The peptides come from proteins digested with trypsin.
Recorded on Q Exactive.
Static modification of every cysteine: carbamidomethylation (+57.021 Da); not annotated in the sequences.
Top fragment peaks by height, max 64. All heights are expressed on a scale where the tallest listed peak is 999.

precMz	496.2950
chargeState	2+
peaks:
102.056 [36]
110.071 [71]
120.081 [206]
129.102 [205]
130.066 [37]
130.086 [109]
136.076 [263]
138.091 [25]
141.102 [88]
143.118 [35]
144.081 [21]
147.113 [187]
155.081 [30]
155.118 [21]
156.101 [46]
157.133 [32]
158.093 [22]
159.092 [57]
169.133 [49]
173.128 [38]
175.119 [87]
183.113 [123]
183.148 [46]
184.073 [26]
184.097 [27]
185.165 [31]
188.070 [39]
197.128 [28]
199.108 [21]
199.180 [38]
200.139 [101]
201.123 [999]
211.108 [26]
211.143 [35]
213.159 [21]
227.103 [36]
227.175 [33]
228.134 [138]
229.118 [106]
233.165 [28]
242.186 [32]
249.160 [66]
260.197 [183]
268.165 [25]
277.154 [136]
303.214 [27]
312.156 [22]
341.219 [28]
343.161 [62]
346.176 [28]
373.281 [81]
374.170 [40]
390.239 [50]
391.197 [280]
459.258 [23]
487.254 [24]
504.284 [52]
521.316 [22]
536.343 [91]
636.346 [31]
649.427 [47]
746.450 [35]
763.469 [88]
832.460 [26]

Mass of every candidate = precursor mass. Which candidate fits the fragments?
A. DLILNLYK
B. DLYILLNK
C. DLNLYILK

C, that is, DLNLYILK.

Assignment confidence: near certain
Marked peaks: 129.102 = y1-18 | 130.086 = y1-17 | 136.076 = Imm-Y | 147.113 = y1 | 199.180 = int IL-28 | 200.139 = int LN-28 | 201.123 = a2 | 211.108 = b2-18 | 227.175 = int IL | 228.134 = int LN | 229.118 = b2 | 242.186 = y2-18 | 249.160 = int LY-28 | 260.197 = y2 | 277.154 = int LY | 341.219 = int LNL | 343.161 = b3 | 373.281 = y3 | 390.239 = int LYI | 391.197 = int NLY | 504.284 = int LNLY | 536.343 = y4 | 649.427 = y5 | 746.450 = y6-17 | 763.469 = y6